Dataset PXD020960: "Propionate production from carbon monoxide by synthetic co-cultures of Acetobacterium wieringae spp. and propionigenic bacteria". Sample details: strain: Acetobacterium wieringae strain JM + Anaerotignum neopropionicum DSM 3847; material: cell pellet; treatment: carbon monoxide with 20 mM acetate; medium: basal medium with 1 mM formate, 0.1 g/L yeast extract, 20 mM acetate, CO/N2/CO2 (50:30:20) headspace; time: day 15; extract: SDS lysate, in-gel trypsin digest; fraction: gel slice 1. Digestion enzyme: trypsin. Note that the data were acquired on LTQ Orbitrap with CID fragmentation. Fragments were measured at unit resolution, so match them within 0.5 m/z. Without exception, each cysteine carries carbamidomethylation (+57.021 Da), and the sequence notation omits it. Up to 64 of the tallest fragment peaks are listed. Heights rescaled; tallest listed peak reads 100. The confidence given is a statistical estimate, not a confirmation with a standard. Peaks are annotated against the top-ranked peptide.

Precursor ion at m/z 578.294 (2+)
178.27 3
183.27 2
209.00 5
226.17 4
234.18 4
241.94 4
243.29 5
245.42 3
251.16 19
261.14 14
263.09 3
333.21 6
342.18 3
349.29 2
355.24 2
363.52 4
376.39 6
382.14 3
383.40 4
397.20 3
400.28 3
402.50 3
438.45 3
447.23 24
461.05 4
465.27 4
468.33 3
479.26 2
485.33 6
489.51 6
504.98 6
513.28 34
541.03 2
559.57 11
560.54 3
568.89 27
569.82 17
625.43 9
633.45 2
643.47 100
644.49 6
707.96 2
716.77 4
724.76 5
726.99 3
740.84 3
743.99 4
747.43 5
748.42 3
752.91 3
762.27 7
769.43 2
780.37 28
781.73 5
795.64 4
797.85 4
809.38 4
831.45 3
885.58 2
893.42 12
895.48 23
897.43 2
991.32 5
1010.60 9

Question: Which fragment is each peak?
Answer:
- 261.14: y2+ +NK
- 643.47: y6+
- 893.42: y8+ +IH
- 447.23: y8++
- 263.09: b2+ +FD
- 513.28: b4+ +IH
- 895.48: b8+
- 625.43: y6-H2O+
- 485.33: a4+
- 780.37: y7+ or b7+
- 644.49: y6+ M+1

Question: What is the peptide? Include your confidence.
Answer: FDIHPGLDNK
Assignment confidence: 99%